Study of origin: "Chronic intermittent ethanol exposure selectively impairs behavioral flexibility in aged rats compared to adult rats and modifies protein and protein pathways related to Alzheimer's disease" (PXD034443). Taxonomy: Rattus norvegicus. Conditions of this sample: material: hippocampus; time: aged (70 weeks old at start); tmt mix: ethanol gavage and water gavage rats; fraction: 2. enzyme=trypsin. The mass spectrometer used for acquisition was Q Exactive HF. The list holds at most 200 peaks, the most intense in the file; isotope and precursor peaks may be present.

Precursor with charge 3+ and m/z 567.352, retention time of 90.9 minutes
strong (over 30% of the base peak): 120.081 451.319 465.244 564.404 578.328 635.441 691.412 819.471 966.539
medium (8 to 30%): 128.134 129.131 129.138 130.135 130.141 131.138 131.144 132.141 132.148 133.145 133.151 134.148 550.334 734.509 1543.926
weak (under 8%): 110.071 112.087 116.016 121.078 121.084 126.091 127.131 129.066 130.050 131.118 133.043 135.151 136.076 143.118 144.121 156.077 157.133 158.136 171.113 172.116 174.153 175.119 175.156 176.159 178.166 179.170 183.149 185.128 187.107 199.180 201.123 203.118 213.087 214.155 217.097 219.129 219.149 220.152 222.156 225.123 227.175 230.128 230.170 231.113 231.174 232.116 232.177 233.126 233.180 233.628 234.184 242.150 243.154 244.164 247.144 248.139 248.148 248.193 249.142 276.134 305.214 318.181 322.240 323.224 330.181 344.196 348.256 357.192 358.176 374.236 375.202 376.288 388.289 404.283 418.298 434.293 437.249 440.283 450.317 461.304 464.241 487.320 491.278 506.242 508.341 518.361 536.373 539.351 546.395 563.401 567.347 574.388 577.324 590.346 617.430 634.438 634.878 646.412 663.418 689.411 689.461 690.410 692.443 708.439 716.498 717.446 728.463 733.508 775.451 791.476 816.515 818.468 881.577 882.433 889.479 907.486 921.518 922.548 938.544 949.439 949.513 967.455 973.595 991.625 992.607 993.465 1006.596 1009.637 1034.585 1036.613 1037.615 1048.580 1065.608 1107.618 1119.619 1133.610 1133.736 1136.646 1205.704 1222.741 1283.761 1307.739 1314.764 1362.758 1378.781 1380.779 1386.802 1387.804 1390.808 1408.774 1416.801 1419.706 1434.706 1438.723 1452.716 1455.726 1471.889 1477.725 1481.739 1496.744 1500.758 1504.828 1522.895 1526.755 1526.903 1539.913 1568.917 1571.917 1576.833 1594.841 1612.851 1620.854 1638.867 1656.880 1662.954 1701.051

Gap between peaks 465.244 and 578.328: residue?
That is a gap of 113.084, so it matches leucine or isoleucine (L/I) (residue mass 113.084).

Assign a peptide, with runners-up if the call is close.
[+304.2071]-C[+57.0215]ILQFVAIK[+304.2071] - 0.99

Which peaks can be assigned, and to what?
ion	m/z
y1	451.319
y2	564.404
y3	635.441
y4	734.509
y5	881.577
y6	1009.637
b1	465.244
b2	578.328
b3	691.412
b4	819.471
b5	966.539
b6	1065.608
b7	1136.646
y1-NH3	434.293
y2-H2O	546.395
y3-H2O	617.430
y4-H2O	716.498
y6-NH3	992.607
b5-NH3	949.513
b6-NH3	1048.580
b7-NH3	1119.619
a1	437.249
a2	550.334
a3	663.418
a4	791.476
a5	938.544
a6	1037.615
internal VA-CO	143.118
internal AI-CO	157.133
internal VA	171.113
internal AI	185.128
internal IL-CO	199.180
internal LQ-CO	214.155
internal FV-CO	219.149
internal IL	227.175
internal LQ	242.150
internal FV	247.144
internal QF-CO	248.139
internal QF	276.134
internal FVA	318.181
internal QFV	375.202
imm F	120.081
imm C(cam)	133.043
intact tag	305.214
reporter ion	127.131
reporter ion	128.134
reporter ion	129.131
reporter ion	129.138
reporter ion	130.135
reporter ion	130.141
reporter ion	131.138
reporter ion	131.144
reporter ion	132.141
reporter ion	132.148
reporter ion	133.145
reporter ion	133.151
reporter ion	134.148
reporter ion	135.151
imm F 13C	121.084
internal VA-CO 13C	144.121
internal AI-CO 13C	158.136
internal VA 13C	172.116
internal FV-CO 13C	220.152
internal LQ 13C	243.154
internal FV 13C	248.148
internal QF-CO 13C	249.142

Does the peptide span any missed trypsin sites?
No.

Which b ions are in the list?
b1, b2, b3, b4, b5, b6 and b7.

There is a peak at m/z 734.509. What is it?
At m/z 734.509: y4, corresponding to the last 4 residues (VAIK), charge 1+.